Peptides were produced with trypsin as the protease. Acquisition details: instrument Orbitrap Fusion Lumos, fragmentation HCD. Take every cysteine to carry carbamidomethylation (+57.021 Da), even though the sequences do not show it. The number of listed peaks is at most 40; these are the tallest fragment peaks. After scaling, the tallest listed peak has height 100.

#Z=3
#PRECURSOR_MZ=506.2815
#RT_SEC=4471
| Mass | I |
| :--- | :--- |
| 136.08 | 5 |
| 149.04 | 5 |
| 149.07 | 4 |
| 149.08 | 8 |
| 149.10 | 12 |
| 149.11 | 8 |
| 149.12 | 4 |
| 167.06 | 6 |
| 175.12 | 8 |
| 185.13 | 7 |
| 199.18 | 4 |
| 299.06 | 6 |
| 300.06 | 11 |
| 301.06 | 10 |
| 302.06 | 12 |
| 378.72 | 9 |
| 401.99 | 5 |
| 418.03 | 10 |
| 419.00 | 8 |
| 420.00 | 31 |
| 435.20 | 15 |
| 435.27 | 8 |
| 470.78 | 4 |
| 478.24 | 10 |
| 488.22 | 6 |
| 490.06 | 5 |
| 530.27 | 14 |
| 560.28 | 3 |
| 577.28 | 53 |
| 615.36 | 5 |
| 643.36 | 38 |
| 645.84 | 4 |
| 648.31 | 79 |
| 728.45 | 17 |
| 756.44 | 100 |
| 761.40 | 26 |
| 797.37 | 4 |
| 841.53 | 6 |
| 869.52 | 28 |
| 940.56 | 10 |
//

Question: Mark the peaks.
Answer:
756.44  b(6)
648.31  y(6)
577.28  y(5)
643.36  b(5)
869.52  b(7)
761.40  y(7)
728.45  a(6)
435.20  y(3)
530.27  b(4)
940.56  b(8)
378.72  b(6)^2
175.12  y(1)
435.27  b(7)^2
185.13  int. IA
841.53  a(7)
615.36  a(5)
470.78  b(8)^2

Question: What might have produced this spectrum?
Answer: RPFELLIAAAMER - 99%